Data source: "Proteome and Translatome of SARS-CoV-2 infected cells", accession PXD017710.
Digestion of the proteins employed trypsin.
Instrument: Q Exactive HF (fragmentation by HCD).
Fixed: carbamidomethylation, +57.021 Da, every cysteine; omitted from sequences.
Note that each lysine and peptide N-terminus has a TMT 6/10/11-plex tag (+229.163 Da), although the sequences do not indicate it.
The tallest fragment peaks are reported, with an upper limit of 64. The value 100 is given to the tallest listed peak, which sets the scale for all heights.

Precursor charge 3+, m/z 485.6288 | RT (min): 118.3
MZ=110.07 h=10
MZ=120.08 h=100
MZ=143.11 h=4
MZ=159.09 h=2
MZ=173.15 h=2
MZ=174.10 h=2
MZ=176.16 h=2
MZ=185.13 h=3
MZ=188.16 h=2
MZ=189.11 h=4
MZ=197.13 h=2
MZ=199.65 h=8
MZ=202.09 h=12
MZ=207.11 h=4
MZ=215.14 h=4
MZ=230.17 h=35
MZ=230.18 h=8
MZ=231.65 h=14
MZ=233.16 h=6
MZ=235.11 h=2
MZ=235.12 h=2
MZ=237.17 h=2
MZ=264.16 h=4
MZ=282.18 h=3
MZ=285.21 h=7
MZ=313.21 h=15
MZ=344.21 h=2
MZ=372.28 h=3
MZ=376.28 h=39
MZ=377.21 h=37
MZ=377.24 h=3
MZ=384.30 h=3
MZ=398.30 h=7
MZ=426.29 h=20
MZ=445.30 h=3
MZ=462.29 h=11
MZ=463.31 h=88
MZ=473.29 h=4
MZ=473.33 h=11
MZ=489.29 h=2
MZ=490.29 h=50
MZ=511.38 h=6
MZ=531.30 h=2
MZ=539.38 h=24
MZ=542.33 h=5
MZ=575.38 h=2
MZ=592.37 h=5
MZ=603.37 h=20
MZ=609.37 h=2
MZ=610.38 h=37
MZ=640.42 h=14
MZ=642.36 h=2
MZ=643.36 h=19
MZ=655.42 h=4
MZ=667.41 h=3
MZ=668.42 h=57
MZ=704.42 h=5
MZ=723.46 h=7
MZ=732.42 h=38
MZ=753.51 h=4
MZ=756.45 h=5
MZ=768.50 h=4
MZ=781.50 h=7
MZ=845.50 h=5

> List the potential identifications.
M(ox)ILELFSK
Conf.: almost certain, 99%

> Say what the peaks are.
376.28 y1, 463.31 y2, 610.38 y3, 723.46 y4, 377.21 b1, 490.29 b2, 603.37 b3, 732.42 b4, 845.50 b5, 445.30 y2-H2O, 592.37 y3-H2O, 426.29 b2-CH4SO, 539.38 b3-CH4SO, 668.42 b4-CH4SO, 781.50 b5-CH4SO, 462.29 a2, 575.38 a3, 704.42 a4, 207.11 FS-CO internal, 235.11 FS internal, 120.08 Imm-F, 230.17 cleaved tag

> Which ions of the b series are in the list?
b1, b2, b3, b4 and b5.